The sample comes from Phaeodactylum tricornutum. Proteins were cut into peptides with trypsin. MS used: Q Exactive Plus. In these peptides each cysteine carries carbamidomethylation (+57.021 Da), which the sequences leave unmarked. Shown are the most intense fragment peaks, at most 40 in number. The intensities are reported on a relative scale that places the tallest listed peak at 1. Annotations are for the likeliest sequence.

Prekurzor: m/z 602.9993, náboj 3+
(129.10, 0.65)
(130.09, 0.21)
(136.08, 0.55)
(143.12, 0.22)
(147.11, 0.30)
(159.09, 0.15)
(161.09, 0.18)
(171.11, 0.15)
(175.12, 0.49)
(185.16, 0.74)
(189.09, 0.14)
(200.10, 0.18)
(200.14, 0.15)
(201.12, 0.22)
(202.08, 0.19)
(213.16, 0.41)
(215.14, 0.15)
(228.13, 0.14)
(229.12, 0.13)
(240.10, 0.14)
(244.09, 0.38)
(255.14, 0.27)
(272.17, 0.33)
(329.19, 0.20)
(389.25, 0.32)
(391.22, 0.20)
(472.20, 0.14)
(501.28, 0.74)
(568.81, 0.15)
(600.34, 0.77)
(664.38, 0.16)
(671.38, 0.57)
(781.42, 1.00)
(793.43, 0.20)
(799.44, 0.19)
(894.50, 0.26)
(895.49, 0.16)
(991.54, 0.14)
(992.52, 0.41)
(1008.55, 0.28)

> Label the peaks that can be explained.
175.12 (y1) | 272.17 (y2) | 501.28 (y4) | 600.34 (y5) | 671.38 (y6) | 799.44 (y7) | 171.11 (b2) | 781.42 (b7) | 391.22 (b7^2+) | 894.50 (b8) | 1008.55 (b9) | 568.81 (b10^2+) | 255.14 (y2-17) | 143.12 (a2) | 200.10 (internal QA) | 200.14 (internal IN-28) | 201.12 (internal VT) | 228.13 (internal IN) | 229.12 (internal DI) | 472.20 (internal EDIN)

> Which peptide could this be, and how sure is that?
LGLRPEDINQAVTQPR (almost certain, 99%)

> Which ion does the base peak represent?
Assignment for m/z 781.42: b7, i.e. the first 7 residues (LGLRPED), charge 1+.

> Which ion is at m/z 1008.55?
m/z 1008.55: b9, the first 9 residues (LGLRPEDIN), charge 1+.

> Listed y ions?
y1, y2, y4, y5, y6 and y7.